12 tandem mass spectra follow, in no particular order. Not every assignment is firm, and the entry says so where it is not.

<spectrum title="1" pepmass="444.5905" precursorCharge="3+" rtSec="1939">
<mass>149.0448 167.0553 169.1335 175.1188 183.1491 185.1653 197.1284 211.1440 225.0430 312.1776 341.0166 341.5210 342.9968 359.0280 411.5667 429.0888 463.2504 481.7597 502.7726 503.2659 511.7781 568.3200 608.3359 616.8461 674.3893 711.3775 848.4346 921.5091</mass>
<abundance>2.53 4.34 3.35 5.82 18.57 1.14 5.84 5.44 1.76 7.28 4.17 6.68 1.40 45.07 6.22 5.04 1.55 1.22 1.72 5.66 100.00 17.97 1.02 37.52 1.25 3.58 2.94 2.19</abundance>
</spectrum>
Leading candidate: VPIPQVTREHR
Estimated probability: 0.99
Other candidates: nothing close
Calculated monoisotopic mass: 1330.7470 Da; Explained intensity: 76%; From protein: Ribosome-recycling factor, mitochondrial (MRRF, Q96E11); Position in protein: 180-190; Neutral mass: 1330.750 Da
Explained peaks: 175.1188 y1, 312.1776 y2, 463.2504 y7 2+, 511.7781 y8 2+, 341.5210 y8 3+, 568.3200 y9 2+, 616.8461 y10 2+, 411.5667 y10 3+, 197.1284 b2, 502.7726 y8-H2O 2+, 503.2659 y8-NH3 2+, 608.3359 y10-NH3 2+, 169.1335 a2, 183.1491 internal PI-CO, 211.1440 internal PI, 711.3775 internal PQVTRE

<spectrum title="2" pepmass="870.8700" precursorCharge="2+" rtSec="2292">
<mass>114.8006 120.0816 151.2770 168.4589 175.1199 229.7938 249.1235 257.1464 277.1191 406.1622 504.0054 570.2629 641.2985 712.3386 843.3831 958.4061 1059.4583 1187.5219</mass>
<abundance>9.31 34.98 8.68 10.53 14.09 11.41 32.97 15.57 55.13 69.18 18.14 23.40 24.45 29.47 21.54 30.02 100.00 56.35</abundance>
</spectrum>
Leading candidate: FEEFQTDMAAHEER as its M+1 isotope
Estimated probability: 0.90
Other candidates: nothing close
Calculated monoisotopic mass: 1738.7257 Da; Explained intensity: 87%; From protein: Spectrin alpha chain, non-erythrocytic 1 (SPTAN1, Q13813); Position in protein: 191-204; Neutral mass: 1739.725 Da (M+1 peak)
Explained peaks: 175.1199 y1, 570.2629 y4, 641.2985 y5, 712.3386 y6, 843.3831 y7, 958.4061 y8, 1059.4583 y9, 1187.5219 y10, 277.1191 b2, 406.1622 b3, 249.1235 a2, 120.0816 immonium F

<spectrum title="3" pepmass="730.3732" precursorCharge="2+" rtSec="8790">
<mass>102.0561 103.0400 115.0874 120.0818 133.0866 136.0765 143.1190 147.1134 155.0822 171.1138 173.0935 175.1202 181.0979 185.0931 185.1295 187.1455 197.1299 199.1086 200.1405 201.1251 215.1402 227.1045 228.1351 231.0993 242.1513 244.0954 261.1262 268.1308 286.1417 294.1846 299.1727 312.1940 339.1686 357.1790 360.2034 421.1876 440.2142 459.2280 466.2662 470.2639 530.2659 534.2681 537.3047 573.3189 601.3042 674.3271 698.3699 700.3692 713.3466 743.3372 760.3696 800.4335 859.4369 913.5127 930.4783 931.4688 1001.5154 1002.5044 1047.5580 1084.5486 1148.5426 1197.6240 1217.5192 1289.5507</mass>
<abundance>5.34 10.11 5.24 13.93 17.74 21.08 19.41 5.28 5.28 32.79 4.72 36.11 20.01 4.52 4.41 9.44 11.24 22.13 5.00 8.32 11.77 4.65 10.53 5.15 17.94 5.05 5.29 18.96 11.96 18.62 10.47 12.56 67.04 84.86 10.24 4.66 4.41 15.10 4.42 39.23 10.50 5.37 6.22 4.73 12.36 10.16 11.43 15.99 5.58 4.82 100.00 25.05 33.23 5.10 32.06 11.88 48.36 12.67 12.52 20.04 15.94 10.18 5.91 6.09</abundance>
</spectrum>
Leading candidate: PTLM[Oxidation]AAVPEIMDR
Estimated probability: 0.99
Other candidates: nothing close
Calculated monoisotopic mass: 1458.7211 Da; Explained intensity: 52%; Neutral mass: 1458.732 Da
Explained peaks: 175.1202 y1, 421.1876 y3, 534.2681 y4, 760.3696 y6, 859.4369 y7, 930.4783 y8, 1001.5154 y9, 1148.5426 y10, 199.1086 b2, 312.1940 b3, 459.2280 b4, 530.2659 b5, 601.3042 b6, 700.3692 b7, 743.3372 y6-NH3, 1084.5486 y10-CH4SO, 181.0979 b2-H2O, 294.1846 b3-H2O, 466.2662 b5-CH4SO, 537.3047 b6-CH4SO, 171.1138 a2, 698.3699 precursor-CH4SO 2+, 187.1455 internal TL-CO, 197.1299 internal VP, 215.1402 internal TL, 227.1045 internal PE, 242.1513 internal AAV, 261.1262 internal LM[Oxidation], 102.0561 immonium E

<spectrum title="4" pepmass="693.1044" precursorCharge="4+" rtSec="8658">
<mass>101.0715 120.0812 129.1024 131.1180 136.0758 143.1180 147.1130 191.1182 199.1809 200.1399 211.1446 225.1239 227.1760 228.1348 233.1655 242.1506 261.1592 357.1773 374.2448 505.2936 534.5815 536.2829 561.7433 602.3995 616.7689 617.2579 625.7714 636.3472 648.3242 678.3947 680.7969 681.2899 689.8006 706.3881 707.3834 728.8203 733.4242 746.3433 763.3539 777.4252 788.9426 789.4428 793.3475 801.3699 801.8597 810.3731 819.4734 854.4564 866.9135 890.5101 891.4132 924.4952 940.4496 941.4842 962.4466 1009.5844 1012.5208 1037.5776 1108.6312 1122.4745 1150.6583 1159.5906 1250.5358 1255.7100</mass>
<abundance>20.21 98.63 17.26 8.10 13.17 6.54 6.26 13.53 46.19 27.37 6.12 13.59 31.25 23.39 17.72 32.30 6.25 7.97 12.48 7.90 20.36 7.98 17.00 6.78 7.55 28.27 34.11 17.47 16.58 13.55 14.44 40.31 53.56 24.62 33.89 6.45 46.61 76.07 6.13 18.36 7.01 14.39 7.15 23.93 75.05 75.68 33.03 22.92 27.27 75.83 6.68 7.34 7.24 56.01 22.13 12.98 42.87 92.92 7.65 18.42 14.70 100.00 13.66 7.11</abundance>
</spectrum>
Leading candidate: GLDLHGLLAFIQLQQC[Carbamidomethyl]AQDRC[Carbamidomethyl]NAK
Estimated probability: 0.99
Other candidates: nothing close
Calculated monoisotopic mass: 2768.3850 Da; Explained intensity: 69%; From protein: Ly6/PLAUR domain-containing protein 3 (LYPD3, O95274); Position in protein: 93-116; Neutral mass: 2768.388 Da
Explained peaks: 147.1130 y1, 648.3242 y5, 763.3539 y6, 891.4132 y7, 962.4466 y8, 1122.4745 y9, 561.7433 y9 2+, 1250.5358 y10, 625.7714 y10 2+, 689.8006 y11 2+, 746.3433 y12 2+, 810.3731 y13 2+, 866.9135 y14 2+, 940.4496 y15 2+, 536.2829 b5, 706.3881 b7, 819.4734 b8, 890.5101 b9, 1037.5776 b10, 1150.6583 b11, 129.1024 y1-H2O, 200.1399 y2-H2O, 616.7689 y10-H2O 2+, 617.2579 y10-NH3 2+, 680.7969 y11-H2O 2+, 681.2899 y11-NH3 2+, 801.3699 y13-H2O 2+, 801.8597 y13-NH3 2+, 143.1180 a2, 678.3947 a7, 1009.5844 a10, 199.1809 internal LL-CO, 227.1760 internal LL, 233.1655 internal FI-CO, 242.1506 internal IQ, 261.1592 internal FI, 101.0715 immonium Q, 120.0812 immonium F

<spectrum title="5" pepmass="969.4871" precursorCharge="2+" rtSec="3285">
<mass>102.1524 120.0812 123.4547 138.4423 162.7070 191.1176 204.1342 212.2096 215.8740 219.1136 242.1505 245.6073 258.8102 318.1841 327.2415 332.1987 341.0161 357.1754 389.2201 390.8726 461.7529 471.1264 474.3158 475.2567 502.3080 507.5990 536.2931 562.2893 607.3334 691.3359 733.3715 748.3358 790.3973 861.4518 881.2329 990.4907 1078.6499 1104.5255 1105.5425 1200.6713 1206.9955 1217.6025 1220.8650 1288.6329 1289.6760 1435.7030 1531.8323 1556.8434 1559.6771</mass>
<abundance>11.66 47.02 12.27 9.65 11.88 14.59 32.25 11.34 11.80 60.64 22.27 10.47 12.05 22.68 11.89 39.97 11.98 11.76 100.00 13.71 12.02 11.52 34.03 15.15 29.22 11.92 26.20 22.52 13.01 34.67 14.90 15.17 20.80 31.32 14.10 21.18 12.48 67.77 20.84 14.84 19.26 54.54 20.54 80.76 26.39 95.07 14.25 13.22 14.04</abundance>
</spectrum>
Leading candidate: FALGIFAINEAVESGDVGK as its M+1 isotope
Estimated probability: 0.90
Other candidates: nothing close
Calculated monoisotopic mass: 1935.9942 Da; Explained intensity: 64%; From protein: Ras GTPase-activating-like protein IQGAP1 (IQGAP1, P46940); Position in protein: 623-641; Neutral mass: 1936.960 Da (M+1 peak)
Explained peaks: 204.1342 y2, 475.2567 y5, 562.2893 y6, 691.3359 y7, 790.3973 y8, 861.4518 y9, 990.4907 y10, 1104.5255 y11, 1217.6025 y12, 1288.6329 y13, 1435.7030 y14, 219.1136 b2, 332.1987 b3, 389.2201 b4, 502.3080 b5, 191.1176 a2, 242.1505 internal ALG, 318.1841 internal GIF, 120.0812 immonium F

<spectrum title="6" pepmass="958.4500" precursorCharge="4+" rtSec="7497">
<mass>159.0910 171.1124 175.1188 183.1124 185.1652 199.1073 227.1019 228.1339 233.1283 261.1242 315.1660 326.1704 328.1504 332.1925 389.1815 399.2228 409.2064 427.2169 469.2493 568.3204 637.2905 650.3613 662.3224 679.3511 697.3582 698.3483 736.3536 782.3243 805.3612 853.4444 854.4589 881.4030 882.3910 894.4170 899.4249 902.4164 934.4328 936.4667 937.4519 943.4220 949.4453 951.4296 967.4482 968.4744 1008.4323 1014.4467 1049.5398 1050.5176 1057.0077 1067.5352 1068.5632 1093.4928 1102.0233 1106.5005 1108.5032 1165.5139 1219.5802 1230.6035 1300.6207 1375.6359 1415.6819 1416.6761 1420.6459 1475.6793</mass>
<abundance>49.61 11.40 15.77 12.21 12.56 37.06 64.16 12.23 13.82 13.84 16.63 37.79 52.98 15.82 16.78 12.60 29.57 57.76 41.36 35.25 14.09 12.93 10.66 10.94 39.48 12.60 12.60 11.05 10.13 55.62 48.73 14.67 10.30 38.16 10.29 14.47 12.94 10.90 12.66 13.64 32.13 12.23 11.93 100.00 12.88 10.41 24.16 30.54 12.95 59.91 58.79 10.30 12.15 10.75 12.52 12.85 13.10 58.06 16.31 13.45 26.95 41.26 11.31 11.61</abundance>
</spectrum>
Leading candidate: [Acetyl]-TPEVTC[Carbamidomethyl]VVVDVSQEDPEVQFNWYVDGVEVHNAK
Estimated probability: 0.90
Other candidates: nothing close
Calculated monoisotopic mass: 3829.7781 Da; Explained intensity: 56%; From protein: Immunoglobulin heavy constant gamma 4 (IGHG4, P01861); Position in protein: 136-168; Neutral mass: 3829.771 Da
Explained peaks: 332.1925 y3, 469.2493 y4, 568.3204 y5, 697.3582 y6, 233.1283 y6 3+, 853.4444 y8, 968.4744 y9, 1067.5352 y10, 1230.6035 y11, 1416.6761 y12, 315.1660 y3-NH3, 679.3511 y6-H2O, 951.4296 y9-NH3, 1049.5398 y10-H2O, 1050.5176 y10-NH3, 894.4170 y15-H2O 2+, 1057.0077 y18-H2O 2+, 199.1073 internal PE-CO, 227.1019 internal PE, 228.1339 internal VQ, 326.1704 internal PEV, 427.2169 internal PEVT, 159.0910 immonium W

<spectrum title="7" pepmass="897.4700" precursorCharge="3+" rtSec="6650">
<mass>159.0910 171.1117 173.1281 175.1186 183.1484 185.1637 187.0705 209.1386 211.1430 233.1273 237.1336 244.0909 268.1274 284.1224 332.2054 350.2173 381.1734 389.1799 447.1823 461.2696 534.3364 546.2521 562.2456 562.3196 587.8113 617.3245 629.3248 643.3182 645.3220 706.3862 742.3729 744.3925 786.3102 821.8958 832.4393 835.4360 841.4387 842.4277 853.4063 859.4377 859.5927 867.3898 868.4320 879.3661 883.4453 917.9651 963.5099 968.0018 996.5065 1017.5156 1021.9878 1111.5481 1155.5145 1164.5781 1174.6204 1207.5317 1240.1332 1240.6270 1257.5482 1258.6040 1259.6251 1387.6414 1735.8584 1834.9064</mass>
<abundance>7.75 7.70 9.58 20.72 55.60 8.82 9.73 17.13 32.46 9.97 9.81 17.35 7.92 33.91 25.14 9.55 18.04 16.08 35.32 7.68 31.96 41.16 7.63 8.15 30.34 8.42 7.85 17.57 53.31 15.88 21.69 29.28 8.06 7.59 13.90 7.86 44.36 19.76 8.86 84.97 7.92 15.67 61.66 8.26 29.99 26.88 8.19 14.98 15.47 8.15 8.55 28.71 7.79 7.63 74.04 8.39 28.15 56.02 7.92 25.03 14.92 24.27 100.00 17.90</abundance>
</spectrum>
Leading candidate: LPPGEYVVVPSTFEPNKEGDFVLR as its M+1 isotope
Estimated probability: 0.90
Other candidates: nothing close
Calculated monoisotopic mass: 2688.3799 Da; Explained intensity: 59%; From protein: Calpain-1 catalytic subunit (CAPN1, P07384); Position in protein: 489-512; Neutral mass: 2689.388 Da (M+1 peak)
Explained peaks: 175.1186 y1, 534.3364 y4, 706.3862 y6, 835.4360 y7, 963.5099 y8, 1174.6204 y10, 587.8113 y10 2+, 1735.8584 y15, 868.4320 y15 2+, 1834.9064 y16, 917.9651 y16 2+, 1240.1332 y22 2+, 211.1430 b2, 859.4377 y15-H2O 2+, 183.1484 a2, 187.0705 internal GE, 284.1224 internal PGE, 381.1734 internal PPGE, 447.1823 internal PGEY, 546.2521 internal PGEYV, 562.2456 internal PSTFE, 645.3220 internal PGEYVV, 1240.6270 y22 2+ isotope

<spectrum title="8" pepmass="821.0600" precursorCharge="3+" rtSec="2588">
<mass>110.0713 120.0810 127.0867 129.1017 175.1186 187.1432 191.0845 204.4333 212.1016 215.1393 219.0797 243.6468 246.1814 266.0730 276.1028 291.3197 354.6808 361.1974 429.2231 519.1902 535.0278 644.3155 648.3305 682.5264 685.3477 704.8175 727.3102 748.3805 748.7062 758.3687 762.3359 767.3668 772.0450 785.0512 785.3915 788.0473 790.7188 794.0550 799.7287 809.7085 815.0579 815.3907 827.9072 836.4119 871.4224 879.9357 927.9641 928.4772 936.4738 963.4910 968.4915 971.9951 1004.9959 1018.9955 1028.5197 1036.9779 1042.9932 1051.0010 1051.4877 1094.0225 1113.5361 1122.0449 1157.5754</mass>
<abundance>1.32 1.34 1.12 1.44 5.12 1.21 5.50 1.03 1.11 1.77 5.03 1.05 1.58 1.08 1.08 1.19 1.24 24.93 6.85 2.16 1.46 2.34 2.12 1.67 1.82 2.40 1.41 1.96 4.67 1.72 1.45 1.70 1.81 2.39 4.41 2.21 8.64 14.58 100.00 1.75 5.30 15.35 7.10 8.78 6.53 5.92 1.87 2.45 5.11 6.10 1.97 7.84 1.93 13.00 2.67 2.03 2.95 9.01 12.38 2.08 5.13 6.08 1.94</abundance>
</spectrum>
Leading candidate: M[Oxidation]AGNEALSPTSPFREGRPGEWR
Estimated probability: 0.99
Other candidates: nothing close
Calculated monoisotopic mass: 2460.1604 Da; Explained intensity: 70%; From protein: Proline and serine-rich protein 2 (PROSER2, Q86WR7); Position in protein: 205-226; Neutral mass: 2460.158 Da
Explained peaks: 175.1186 y1, 361.1974 y2, 644.3155 y5, 429.2231 y7 2+, 836.4119 y14 2+, 879.9357 y15 2+, 936.4738 y16 2+, 971.9951 y17 2+, 1122.0449 y20 2+, 1157.5754 y21 2+, 772.0450 y21 3+, 219.0797 b2, 276.1028 b3, 519.1902 b5, 1051.0010 b20 2+, 685.3477 y11-NH3 2+, 827.9072 y14-NH3 2+, 871.4224 y15-NH3 2+, 927.9641 y16-NH3 2+, 963.4910 y17-NH3 2+, 1113.5361 y20-NH3 2+, 212.1016 b3-CH4SO, 191.0845 a2, 799.7287 precursor-CH4SO 3+, 815.0579 precursor-H2O 3+, 815.3907 precursor-NH3 3+, 120.0810 immonium F

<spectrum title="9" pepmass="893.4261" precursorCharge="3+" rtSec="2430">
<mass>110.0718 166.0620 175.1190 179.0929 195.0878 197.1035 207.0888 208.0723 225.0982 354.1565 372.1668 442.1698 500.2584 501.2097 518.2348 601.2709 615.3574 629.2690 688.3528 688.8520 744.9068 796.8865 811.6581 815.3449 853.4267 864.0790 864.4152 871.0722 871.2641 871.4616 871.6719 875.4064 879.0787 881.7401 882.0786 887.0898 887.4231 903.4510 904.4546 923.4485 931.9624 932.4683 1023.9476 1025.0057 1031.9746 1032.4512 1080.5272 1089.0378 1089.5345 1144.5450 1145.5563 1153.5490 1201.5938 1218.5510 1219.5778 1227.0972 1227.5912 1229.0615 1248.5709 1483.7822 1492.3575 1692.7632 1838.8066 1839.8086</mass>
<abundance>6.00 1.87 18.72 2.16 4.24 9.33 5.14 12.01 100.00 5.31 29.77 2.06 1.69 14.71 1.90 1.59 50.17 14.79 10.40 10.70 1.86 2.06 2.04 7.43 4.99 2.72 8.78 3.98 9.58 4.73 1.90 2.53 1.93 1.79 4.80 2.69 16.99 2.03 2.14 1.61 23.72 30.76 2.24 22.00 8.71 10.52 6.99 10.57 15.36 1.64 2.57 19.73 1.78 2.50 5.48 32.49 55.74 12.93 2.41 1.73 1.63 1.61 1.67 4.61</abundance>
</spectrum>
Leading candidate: SHFEQWGTLTDC[Carbamidomethyl]VVMRDPNTKR as its M+1 isotope
Estimated probability: 0.90
Other candidates: nothing close
Calculated monoisotopic mass: 2676.2537 Da; Explained intensity: 82%; Neutral mass: 2677.256 Da (M+1 peak)
Explained peaks: 175.1190 y1, 615.3574 y5, 688.3528 y11 2+, 903.4510 y15 2+, 931.9624 y16 2+, 1025.0057 y17 2+, 1089.0378 y18 2+, 1153.5490 y19 2+, 1227.0972 y20 2+, 864.0790 y21 3+, 225.0982 b2, 372.1668 b3, 501.2097 b4, 629.2690 b5, 815.3449 b6, 1031.9746 b17 2+, 500.2584 y8-H2O 2+, 923.4485 y16-NH3 2+, 1080.5272 y18-NH3 2+, 1144.5450 y19-H2O 2+, 207.0888 b2-H2O, 354.1565 b3-H2O, 197.1035 a2, 601.2709 a5, 887.0898 precursor-H2O 3+, 887.4231 precursor-NH3 3+, 110.0718 immonium H, 688.8520 y11 2+ isotope, 864.4152 y21 3+ isotope, 932.4683 y16 2+ isotope, 1089.5345 y18 2+ isotope, 1227.5912 y20 2+ isotope

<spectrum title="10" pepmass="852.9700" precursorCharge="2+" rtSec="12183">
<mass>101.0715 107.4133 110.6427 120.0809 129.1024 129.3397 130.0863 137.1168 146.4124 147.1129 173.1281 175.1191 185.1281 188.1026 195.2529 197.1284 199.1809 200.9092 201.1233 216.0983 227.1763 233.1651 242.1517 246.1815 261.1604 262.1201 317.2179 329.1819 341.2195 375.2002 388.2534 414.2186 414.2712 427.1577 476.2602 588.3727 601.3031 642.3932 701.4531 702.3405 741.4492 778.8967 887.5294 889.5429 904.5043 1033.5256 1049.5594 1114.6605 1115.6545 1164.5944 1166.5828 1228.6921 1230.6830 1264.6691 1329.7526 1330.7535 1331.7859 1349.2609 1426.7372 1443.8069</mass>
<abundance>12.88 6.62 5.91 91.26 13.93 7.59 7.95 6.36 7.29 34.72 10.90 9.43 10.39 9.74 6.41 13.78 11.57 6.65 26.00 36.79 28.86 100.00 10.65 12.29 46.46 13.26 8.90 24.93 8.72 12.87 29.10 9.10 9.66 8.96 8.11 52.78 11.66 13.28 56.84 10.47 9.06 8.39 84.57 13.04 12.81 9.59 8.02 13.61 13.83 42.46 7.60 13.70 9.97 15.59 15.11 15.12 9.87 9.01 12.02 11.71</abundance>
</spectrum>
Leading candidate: IFNTNNLWISLAAVK as its M+1 isotope
Estimated probability: 0.60
Other candidates: IFN[Deamidated]TNNLWISLAAVK (confidence 0.20); IFNTN[Deamidated]NLWISLAAVK (confidence 0.10)
From protein: UTP--glucose-1-phosphate uridylyltransferase (UGP2, Q16851); Position in protein: 326-340; Neutral mass: 1703.925 Da (M+1 peak)
Explained peaks, taking the likeliest candidate: 147.1129 y1, 246.1815 y2, 317.2179 y3, 388.2534 y4, 588.3727 y6, 701.4531 y7, 887.5294 y8, 1114.6605 y10, 1228.6921 y11, 1329.7526 y12, 1443.8069 y13, 261.1604 b2, 375.2002 b3, 129.1024 y1-H2O, 130.0863 y1-NH3, 233.1651 a2, 173.1281 internal IS-CO, 185.1281 internal LA, 188.1026 internal NT-CO, 201.1233 internal IS, 216.0983 internal NT, 242.1517 internal AAV, 262.1201 internal FN, 120.0809 immonium F, 1115.6545 y10 isotope, 1330.7535 y12 isotope

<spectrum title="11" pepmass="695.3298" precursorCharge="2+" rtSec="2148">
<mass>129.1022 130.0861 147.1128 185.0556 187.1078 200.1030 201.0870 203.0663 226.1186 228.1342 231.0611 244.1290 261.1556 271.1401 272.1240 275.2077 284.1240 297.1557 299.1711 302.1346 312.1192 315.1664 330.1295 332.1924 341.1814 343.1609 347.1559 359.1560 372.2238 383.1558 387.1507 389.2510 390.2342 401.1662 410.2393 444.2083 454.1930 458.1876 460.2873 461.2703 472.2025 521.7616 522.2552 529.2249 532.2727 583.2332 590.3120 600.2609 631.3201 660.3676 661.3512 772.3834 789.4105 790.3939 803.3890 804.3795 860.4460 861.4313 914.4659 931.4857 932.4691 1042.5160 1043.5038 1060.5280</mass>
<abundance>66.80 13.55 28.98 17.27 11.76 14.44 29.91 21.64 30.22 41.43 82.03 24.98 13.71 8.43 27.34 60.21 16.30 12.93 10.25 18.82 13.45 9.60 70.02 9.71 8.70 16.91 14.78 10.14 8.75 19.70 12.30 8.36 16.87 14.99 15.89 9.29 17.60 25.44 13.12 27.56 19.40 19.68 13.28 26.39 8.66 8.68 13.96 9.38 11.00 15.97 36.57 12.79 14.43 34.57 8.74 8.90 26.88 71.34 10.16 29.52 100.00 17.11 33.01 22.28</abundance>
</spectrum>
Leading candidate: DDVQAAEAEAN[Deamidated]KK
Estimated probability: 0.99
Other candidates: nothing close
Calculated monoisotopic mass: 1388.6420 Da; Explained intensity: 75%; From protein: Neuromodulin (GAP43, P17677); Position in protein: 57-69; Neutral mass: 1388.645 Da
Explained peaks: 147.1128 y1, 275.2077 y2, 390.2342 y3, 461.2703 y4, 590.3120 y5, 661.3512 y6, 790.3939 y7, 861.4313 y8, 932.4691 y9, 1060.5280 y10, 231.0611 b2, 330.1295 b3, 458.1876 b4, 529.2249 b5, 600.2609 b6, 129.1022 y1-H2O, 130.0861 y1-NH3, 372.2238 y3-H2O, 772.3834 y7-H2O, 914.4659 y9-H2O, 1042.5160 y10-H2O, 1043.5038 y10-NH3, 521.7616 y10-H2O 2+, 522.2552 y10-NH3 2+, 312.1192 b3-H2O, 583.2332 b6-NH3, 203.0663 a2, 302.1346 a3, 200.1030 internal QA, 201.0870 internal AE, 228.1342 internal VQ, 244.1290 internal N[Deamidated]K, 271.1401 internal QAA, 272.1240 internal AAE, 299.1711 internal VQA, 315.1664 internal AN[Deamidated]K, 343.1609 internal DVQ, 387.1507 internal AEAN[Deamidated], 401.1662 internal AEAE, 444.2083 internal EAN[Deamidated]K

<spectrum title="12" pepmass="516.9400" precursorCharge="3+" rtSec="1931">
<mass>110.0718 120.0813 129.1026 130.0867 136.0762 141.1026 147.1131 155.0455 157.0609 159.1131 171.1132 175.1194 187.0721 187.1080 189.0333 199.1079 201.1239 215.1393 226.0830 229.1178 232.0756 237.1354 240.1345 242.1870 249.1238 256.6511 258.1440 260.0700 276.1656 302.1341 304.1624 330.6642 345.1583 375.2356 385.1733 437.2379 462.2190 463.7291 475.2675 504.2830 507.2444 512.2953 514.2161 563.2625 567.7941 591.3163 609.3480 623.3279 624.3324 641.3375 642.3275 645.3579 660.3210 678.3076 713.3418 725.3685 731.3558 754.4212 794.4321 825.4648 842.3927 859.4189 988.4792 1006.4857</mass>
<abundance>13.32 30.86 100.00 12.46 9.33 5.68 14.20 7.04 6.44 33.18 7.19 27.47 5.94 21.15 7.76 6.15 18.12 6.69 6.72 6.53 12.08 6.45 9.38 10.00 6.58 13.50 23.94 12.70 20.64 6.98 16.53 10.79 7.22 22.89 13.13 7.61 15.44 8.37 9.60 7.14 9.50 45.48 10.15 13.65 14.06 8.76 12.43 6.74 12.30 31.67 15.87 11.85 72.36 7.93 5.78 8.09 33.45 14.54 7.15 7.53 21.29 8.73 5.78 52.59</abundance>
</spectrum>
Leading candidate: VSDIKFQAPTGEEK
Estimated probability: 0.90
Other candidates: nothing close
Calculated monoisotopic mass: 1547.7831 Da; Explained intensity: 60%; From protein: Pleckstrin homology domain-containing family O member 2 (PLEKHO2, Q8TD55); Position in protein: 94-107; Neutral mass: 1547.798 Da
Explained peaks: 147.1131 y1, 462.2190 y4, 563.2625 y5, 660.3210 y6, 330.6642 y6 2+, 731.3558 y7, 859.4189 y8, 1006.4857 y9, 567.7941 y10 2+, 624.3324 y11 2+, 725.3685 y13 2+, 187.1080 b2, 302.1341 b3, 129.1026 y1-H2O, 130.0867 y1-NH3, 258.1440 y2-H2O, 713.3418 y7-H2O, 842.3927 y8-NH3, 988.4792 y9-H2O, 159.1131 a2, 171.1132 internal PT-CO, 187.0721 internal GE, 199.1079 internal PT, 201.1239 internal DI-CO, 229.1178 internal DI, 242.1870 internal IK, 385.1733 internal PTGE, 475.2675 internal KFQA, 504.2830 internal DIKF, 514.2161 internal PTGEE, 120.0813 immonium F

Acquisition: The sample comes from Homo sapiens. Digestion protease: trypsin. For these spectra the fragmentation method was HCD.